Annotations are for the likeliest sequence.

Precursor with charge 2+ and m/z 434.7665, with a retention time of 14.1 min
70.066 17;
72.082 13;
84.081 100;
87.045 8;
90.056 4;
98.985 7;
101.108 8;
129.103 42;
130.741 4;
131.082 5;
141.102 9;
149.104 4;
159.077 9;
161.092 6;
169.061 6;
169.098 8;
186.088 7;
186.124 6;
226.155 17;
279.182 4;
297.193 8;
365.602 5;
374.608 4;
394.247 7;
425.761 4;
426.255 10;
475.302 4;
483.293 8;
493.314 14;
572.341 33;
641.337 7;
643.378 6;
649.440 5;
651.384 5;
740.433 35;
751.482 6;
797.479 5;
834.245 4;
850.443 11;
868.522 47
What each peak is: 84.081 -> Imm-K-NH3; 868.522 -> precursor; 740.433 -> y8; 572.341 -> y6; 70.066 -> Imm-P; 226.155 -> b2; 493.314 -> internal PAPKV; 72.082 -> Imm-V; 426.255 -> precursor-NH3++; 483.293 -> internal PKVSA; 297.193 -> b3; 101.108 -> a1; 394.247 -> b4; 161.092 -> y2; 643.378 -> y7; 279.182 -> b3-H2O; 425.761 -> precursor-H2O++; 90.056 -> y1
Candidate peptides:
1. KPAPKVSAA	likely, 80%
2. KPAPIQKS	long shot, 20%
Another sequence also explains some of the peaks.
Observed mass: 867.518 Da

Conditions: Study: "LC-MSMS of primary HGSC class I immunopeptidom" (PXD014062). Taxonomy: Homo sapiens. Recorded for this sample: material: ovarian tumor tissue; clinical group: high-grade serous ovarian carcinoma; extract: MHC class I immunoprecipitated peptides (W6/32). Digestion: none; peptides measured without protease treatment. Instrument: Q Exactive HF.